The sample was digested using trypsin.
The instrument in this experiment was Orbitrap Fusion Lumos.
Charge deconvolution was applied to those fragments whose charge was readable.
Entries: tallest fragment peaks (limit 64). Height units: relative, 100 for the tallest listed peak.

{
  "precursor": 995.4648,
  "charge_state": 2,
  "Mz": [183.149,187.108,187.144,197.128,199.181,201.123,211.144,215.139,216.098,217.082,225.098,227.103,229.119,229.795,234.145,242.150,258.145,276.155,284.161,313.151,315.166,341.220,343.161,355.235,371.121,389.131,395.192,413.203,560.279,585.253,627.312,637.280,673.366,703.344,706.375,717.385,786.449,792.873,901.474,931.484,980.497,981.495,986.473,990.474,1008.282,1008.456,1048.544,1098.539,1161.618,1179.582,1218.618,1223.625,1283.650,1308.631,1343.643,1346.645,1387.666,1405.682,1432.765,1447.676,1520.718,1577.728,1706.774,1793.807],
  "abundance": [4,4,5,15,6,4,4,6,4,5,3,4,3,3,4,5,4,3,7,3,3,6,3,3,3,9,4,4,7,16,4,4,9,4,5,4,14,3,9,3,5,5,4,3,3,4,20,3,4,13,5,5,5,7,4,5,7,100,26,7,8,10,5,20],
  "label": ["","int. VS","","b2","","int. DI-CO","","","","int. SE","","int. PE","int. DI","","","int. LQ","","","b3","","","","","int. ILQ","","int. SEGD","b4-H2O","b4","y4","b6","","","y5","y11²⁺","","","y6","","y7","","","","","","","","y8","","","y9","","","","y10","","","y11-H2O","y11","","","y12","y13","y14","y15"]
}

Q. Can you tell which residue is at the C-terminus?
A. Arginine (R).

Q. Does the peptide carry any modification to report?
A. Modifications to report: none.

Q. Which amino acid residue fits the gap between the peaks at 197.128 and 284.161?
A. Subtraction gives 87.033, which matches the residue mass of serine (S) (87.032).

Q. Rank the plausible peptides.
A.
  PVSEGDPEMFDILQQER | 99%

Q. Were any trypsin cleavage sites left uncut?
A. No missed sites.

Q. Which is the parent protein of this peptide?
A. Serine hydroxymethyltransferase, mitochondrial (SHM1, P37292), residues 32 to 48.